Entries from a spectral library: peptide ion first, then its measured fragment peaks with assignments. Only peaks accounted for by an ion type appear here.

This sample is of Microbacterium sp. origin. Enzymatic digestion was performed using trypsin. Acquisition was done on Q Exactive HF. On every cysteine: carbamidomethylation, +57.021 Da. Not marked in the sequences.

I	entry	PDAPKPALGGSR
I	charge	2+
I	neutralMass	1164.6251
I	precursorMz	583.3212
657.368 | 100 <y7>
213.087 | 89 <b2>
284.124 | 54 <b3>
882.518 | 29 <y9>
185.092 | 14 <a2>
175.120 | 12 <y1>
297.192 | 10 <APK internal>
785.471 | 9 <y8>
376.196 | 7 <y4>
560.316 | 6 <y6>
256.130 | 5 <a3>
640.351 | 5 <y7-NH3>
489.282 | 5 <y5>
84.082 | 5 <immonium K-NH3>
381.174 | 2 <b4>
112.087 | 2 <immonium R-NH3>
266.115 | 2 <b3-H2O>
509.275 | 2 <b5>
953.548 | 2 <y10>
282.180 | 2 <PAL internal>
//
Est. probability: 99%

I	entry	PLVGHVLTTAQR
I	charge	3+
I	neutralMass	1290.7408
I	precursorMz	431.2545
689.395 | 100 <y6>
110.072 | 99 <immonium H>
576.309 | 83 <y5>
175.119 | 73 <y1>
504.294 | 73 <b5>
183.150 | 72 <a2>
294.156 | 49 <VGH internal>
195.087 | 42 <GH internal>
475.260 | 32 <y4>
788.464 | 22 <y7>
167.093 | 20 <GH-CO internal>
211.144 | 19 <b2>
158.092 | 14 <y1-NH3>
112.087 | 12 <immonium R-NH3>
303.179 | 12 <y2>
476.296 | 12 <a5>
374.213 | 11 <y3>
173.091 | 10 <TA internal>
//
Est. probability: 99%